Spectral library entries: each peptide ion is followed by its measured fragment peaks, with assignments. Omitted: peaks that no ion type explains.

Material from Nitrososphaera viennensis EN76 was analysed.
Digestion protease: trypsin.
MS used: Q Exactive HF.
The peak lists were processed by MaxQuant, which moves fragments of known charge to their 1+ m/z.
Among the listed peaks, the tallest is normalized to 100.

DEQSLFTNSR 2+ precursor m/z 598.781
84.045 = 16 E-H2O immonium
86.097 = 21 L/I immonium
88.040 = 6 a1
101.071 = 33 Q immonium
102.055 = 5 E immonium
120.081 = 15 F immonium
175.119 = 8 y1
198.087 = 9 int QS-H2O
201.123 = 2 int SL
216.098 = 6 int QS
217.082 = 36 a2
245.077 = 31 b2
262.151 = 6 y2
355.125 = 7 b3-H2O
359.167 = 3 y3-NH3
373.135 = 14 b3
376.193 = 7 y3
442.156 = 14 b4-H2O
459.230 = 2 y4-H2O
460.167 = 8 b4
460.213 = 3 y4-NH3
477.241 = 43 y4
606.297 = 3 y5-H2O
607.283 = 4 y5-NH3
624.309 = 100 y5
737.394 = 40 y6
806.412 = 3 y7-H2O
824.425 = 78 y7
934.472 = 28 y8-H2O
935.456 = 11 y8-NH3
952.481 = 19 y8
Confidence: very high